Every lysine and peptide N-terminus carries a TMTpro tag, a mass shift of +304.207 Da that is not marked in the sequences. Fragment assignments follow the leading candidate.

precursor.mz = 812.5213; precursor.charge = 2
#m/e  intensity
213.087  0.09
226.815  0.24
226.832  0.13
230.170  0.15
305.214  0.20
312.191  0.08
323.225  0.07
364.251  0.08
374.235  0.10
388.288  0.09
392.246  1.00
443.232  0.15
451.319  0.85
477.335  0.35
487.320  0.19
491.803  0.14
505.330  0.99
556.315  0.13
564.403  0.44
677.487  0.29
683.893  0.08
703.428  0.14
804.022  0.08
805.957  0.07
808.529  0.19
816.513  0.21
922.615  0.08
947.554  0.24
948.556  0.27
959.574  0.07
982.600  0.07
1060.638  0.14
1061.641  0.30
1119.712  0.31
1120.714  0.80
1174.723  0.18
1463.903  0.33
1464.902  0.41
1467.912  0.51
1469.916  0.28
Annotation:
- 451.319: y1
- 564.403: y2
- 677.487: y3
- 808.529: y4
- 1119.712: y7
- 392.246: b1
- 505.330: b2
- 703.428: b4
- 816.513: b5
- 947.554: b6
- 1060.638: b7
- 487.320: b2-H2O
- 364.251: a1
- 477.335: a2
- 312.191: internal IPT
- 443.232: internal PTLM
- 556.315: internal PTLMI
- 305.214: tag ion
- 948.556: b6 M+1
Proposed peptide: SIPTLMIIK
Probability: 99%
PTMs: only the fixed ones | Elemental formula: C63[13C]14H136N12[15N]4O18S | Cleavages seen: 7 of 8 | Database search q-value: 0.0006 | Protein match: Thioredoxin (trx, Q6MRB6) | Residues: 71-79 | Neutral mass: 1623.028 Da | Residues the ladder does not order: P3-T4

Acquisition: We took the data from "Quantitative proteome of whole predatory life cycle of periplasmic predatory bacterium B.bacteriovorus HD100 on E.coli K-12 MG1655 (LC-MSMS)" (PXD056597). The specimen is from Bdellovibrio bacteriovorus HD100. Conditions of this sample: strain: HD100 and K-12 MG1655; material: cell pellet; genotype: wild type; medium: Ca/HEPES buffer. Protein digestion was performed with trypsin. Spectra from Orbitrap Fusion Lumos.